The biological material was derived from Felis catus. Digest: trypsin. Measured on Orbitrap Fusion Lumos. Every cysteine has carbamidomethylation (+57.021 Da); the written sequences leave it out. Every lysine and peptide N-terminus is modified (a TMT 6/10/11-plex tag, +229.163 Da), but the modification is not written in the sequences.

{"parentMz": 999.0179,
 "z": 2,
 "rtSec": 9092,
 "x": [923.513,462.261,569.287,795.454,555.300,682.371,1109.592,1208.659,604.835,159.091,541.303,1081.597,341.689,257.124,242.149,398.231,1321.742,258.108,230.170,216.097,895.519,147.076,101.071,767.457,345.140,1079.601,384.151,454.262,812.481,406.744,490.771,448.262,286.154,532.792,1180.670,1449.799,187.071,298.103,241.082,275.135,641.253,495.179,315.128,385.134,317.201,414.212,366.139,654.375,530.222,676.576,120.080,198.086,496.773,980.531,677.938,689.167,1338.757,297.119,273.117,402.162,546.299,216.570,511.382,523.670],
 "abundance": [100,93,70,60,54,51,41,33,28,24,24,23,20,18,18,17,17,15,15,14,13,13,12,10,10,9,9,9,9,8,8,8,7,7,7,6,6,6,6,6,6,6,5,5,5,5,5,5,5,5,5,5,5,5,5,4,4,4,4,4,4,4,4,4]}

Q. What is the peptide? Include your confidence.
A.
1) SHDILQWVLQADSQQ [99%]

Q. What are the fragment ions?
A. 101.07 -> imm Q, 147.08 -> y_1, 159.09 -> imm W, 187.07 -> int(AD), 198.09 -> int(SQ-H2O), 216.10 -> int(SQ), 230.17 -> cleaved tag, 242.15 -> int(LQ), 257.12 -> y_2-H2O, 258.11 -> y_2-NH3, 275.14 -> y_2, 286.15 -> int(WV), 315.13 -> int(QAD), 317.20 -> b_1, 345.14 -> y_3-NH3, 402.16 -> int(QADS), 414.21 -> int(QWV), 454.26 -> b_2, 530.22 -> y_5-H2O, 546.30 -> b_7-H2O^2, 555.30 -> b_7^2, 569.29 -> b_3, 604.84 -> b_8^2, 654.38 -> a_4, 682.37 -> b_4, 767.46 -> a_5, 795.45 -> b_5, 895.52 -> a_6, 923.51 -> b_6, 1081.60 -> a_7, 1109.59 -> b_7, 1180.67 -> a_8, 1208.66 -> b_8, 1321.74 -> b_9, 1449.80 -> b_10